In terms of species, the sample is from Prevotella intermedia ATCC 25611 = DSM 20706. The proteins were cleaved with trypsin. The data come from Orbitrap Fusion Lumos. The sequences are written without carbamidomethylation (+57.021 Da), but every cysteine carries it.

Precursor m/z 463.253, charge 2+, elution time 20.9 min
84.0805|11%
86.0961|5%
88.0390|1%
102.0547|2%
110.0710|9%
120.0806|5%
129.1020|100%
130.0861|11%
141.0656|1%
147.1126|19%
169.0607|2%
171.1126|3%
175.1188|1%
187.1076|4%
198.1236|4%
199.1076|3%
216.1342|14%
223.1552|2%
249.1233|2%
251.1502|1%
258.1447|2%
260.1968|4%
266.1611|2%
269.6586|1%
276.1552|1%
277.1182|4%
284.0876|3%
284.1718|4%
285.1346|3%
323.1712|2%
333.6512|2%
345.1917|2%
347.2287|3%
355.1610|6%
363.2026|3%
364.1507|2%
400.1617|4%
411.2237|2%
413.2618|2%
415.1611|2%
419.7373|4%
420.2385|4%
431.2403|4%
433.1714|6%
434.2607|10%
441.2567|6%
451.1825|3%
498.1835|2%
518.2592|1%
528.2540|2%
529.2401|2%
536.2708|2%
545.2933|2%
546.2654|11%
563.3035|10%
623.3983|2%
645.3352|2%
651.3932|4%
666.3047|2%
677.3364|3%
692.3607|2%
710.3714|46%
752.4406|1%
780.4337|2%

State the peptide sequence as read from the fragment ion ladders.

With m/z 463.253 and charge 2+, the precursor has a neutral mass of 924.491 Da.

y series read C-terminus first; origin at water plus a proton (19.018):
y1 147.1126: +128.0948 = K
y2 260.1968: +113.0842 = L/I
y3 347.2287: +87.0319 = S
y4 434.2607: +87.0320 = S
y5 563.3035: +129.0428 = E
y6 710.3714: +147.0679 = F
Between the last y ion and the whole peptide (MH+): 215.13 = a mass that would fit K + S

b ions: N-terminus first, starting mass one proton (1.007):
b2 216.1342: +215.1269 = a mass that would fit K + S
b3 363.2026: +147.0684 = F
b ion 666.3047: +303.1021 = a gap that this step does not resolve
From the last b ion to the whole peptide (MH+, less water): 241.18 = a mass that would fit K + L/I

The steps fix (215.1269 Da)FESSLK, where a mass stands for residues that they leave open. I and L are not distinguished.

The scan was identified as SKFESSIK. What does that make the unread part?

215.1269 Da is SK, whose residues add up to 215.127.
Calculated mass 924.492 Da; observed 924.491 Da.

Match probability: 99%
Ion assignments:
mz,ion
147.1126,y1
260.1968,y2
347.2287,y3
434.2607,y4
563.3035,y5
710.3714,y6
419.7373,y7²⁺
216.1342,b2
363.2026,b3
666.3047,b6
129.1020,y1-H2O
130.0861,y1-NH3
545.2933,y5-H2O
692.3607,y6-H2O
411.2237,y7-NH3²⁺
198.1236,b2-H2O
199.1076,b2-NH3
345.1917,b3-H2O
364.1507,int. FES
451.1825,int. FESS
84.0805,imm. K-NH3
86.0961,imm. L/I
102.0547,imm. E
120.0806,imm. F
420.2385,y7²⁺+i